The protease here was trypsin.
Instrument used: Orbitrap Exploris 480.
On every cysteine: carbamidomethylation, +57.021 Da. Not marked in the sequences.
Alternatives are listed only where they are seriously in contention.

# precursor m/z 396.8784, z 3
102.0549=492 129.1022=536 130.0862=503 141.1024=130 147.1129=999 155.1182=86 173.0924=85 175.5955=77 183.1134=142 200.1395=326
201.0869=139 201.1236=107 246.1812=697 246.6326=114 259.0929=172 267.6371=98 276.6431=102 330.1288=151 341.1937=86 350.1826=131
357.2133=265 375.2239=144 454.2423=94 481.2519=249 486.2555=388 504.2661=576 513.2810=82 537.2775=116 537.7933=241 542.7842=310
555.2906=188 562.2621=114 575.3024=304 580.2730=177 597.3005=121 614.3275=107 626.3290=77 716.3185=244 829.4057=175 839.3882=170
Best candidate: NLRETAEEVK (high, 99%)
Modified residues: none
Elemental formula: C49H85N15O19
Theoretical neutral mass: 1187.6146 Da
Bonds covered: 8 of 9
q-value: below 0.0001
Residues whose order the peaks leave open: R3-E4
Explained peaks: immonium E 102.0549 | y1-H2O 129.1022 | y1-NH3 130.0862 | y1 147.1129 | int TA 173.0924 | a2 200.1395 | int AE 201.0869 | y2 246.1812 | int EE 259.0929 | int AEE 330.1288 | y3-H2O 357.2133 | y3 375.2239 | y8^2+ 481.2519 | y4-H2O 486.2555 | y4 504.2661 | b4 513.2810 | y9^2+ 537.7933 | y5 575.3024 | b5-NH3 597.3005 | b5 614.3275